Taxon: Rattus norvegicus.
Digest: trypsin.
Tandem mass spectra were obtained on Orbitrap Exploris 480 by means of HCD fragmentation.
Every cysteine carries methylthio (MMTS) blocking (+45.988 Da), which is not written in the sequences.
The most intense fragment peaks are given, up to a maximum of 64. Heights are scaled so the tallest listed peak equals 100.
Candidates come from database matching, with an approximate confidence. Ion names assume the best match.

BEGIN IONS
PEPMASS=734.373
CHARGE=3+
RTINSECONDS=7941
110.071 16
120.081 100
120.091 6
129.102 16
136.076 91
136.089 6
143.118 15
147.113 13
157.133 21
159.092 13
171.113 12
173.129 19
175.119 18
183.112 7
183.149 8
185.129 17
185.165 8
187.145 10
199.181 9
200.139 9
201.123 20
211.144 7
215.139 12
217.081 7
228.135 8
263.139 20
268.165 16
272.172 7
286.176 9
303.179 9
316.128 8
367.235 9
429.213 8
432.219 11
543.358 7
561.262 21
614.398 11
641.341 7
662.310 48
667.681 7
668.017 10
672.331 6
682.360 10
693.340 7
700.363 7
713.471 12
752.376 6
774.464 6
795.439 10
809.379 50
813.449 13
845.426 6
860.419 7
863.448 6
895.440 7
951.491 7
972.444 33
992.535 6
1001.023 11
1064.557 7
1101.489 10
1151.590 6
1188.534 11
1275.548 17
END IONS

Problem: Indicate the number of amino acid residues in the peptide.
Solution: A total of 18 residues.

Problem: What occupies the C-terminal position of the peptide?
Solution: R, arginine.

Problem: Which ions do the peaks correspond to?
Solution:
- 120.081: Imm-F
- 136.076: Imm-Y
- 809.379: y6+
- 662.310: y5+
- 972.444: y7+
- 157.133: a2+
- 561.262: y4+
- 201.123: internal-TV
- 173.129: internal-TV-CO
- 175.119: y1+
- 185.129: b2+
- 1275.548: y10+
- 268.165: b3-H2O+
- 813.449: b7+
- 159.092: Imm-W
- 215.139: internal-LT
- 432.219: y3+
- 1101.489: y8+
- 187.145: internal-LT-CO
- 795.439: b7-H2O+
- 682.360: b6-H2O+
- 286.176: b3+
- 303.179: y2+
- 367.235: b4-H2O+
- 429.213: internal-WEL
- 316.128: internal-WE
- 700.363: b6+
- 183.112: internal-TV-H2O
- 217.081: internal-SE

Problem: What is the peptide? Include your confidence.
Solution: ALTVWELISSEYFTEEQR
Assignment confidence: 90%

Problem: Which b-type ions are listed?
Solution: b2, b3, b6 and b7.

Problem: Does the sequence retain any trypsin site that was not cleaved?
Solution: None were missed.

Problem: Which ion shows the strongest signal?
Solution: m/z 120.081 is due to Imm-F, that is, the immonium ion of phenylalanine.

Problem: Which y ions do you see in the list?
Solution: y1, y2, y3, y4, y5, y6, y7, y8 and y10.